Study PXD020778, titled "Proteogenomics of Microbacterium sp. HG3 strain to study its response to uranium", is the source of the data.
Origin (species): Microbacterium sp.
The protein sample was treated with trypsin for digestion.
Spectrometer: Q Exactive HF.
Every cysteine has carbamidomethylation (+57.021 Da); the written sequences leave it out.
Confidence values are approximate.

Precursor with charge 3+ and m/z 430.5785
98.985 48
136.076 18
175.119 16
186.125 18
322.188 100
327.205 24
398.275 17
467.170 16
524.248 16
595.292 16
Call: VLNVVAVASDFR
Probability correct: 90%
Monoisotopic mass: 1288.7139 Da
Precursor mass error: -0.2 ppm
Matched intensity: 59%
Bond coverage: 5 of 11
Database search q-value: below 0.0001
From protein: Phosphoribosylamine--glycine ligase (purD, A0A4Y4B4H3)
Measured neutral mass: 1288.714 Da
Order taken from the database: V1-N3, V4-V7, S9-D10
Peak annotations:
175.119,y1
322.188,y2
327.205,b3
524.248,y4
595.292,y5